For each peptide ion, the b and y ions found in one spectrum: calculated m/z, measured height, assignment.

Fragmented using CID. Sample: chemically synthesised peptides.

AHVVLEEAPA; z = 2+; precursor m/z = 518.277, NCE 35
187.108	40	y(2)
258.145	5	y(3)
387.187	3	y(4)
407.240	3	b(4)
425.227	4	b(8)^2
473.753	12	b(9)^2
629.314	2	y(6)
649.367	6	b(6)
778.409	10	b(7)
849.446	100	b(8)

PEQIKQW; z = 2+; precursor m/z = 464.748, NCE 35
205.097	50	y(1)
227.103	81	b(2)
333.156	41	y(2)
351.700	7	y(5)^2
355.161	97	b(3)
362.703	19	b(6)^2
416.222	3	y(6)^2
468.245	16	b(4)
574.335	53	y(4)
596.340	50	b(5)
702.393	100	y(5)
724.399	48	b(6)
831.436	22	y(6)

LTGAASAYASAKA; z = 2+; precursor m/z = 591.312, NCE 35
215.139	19	b(2)
218.150	7	y(2)
272.160	2	b(3)
289.187	5	y(3)
305.663	1	y(6)^2
341.182	2	y(7)^2
343.198	15	b(4)
376.219	19	y(4)
414.235	19	b(5)
420.217	2	y(9)^2
447.256	20	y(5)
484.246	11	y(11)^2
501.267	8	b(6)
534.770	15	y(12)^2
546.788	54	b(12)^2
572.304	20	b(7)
610.320	31	y(6)
681.357	37	y(7)
735.367	12	b(8)
768.389	79	y(8)
806.404	16	b(9)
839.426	64	y(9)
893.436	7	b(10)
910.463	10	y(10)
964.473	29	b(11)
967.484	100	y(11)
1068.532	11	y(12)

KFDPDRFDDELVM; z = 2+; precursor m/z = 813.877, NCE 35
391.198	13	b(3)
568.754	2	b(9)^2
603.277	3	b(5)
618.782	1	y(10)^2
633.275	5	b(10)^2
676.295	4	y(11)^2
689.817	32	b(11)^2
739.352	100	b(12)^2
759.378	1	b(6)
1021.474	5	b(8)
1024.477	4	y(8)
1136.501	5	b(9)
1236.557	22	y(10)
1265.543	1	b(10)
1351.583	2	y(11)
1378.627	2	b(11)
1498.652	2	y(12)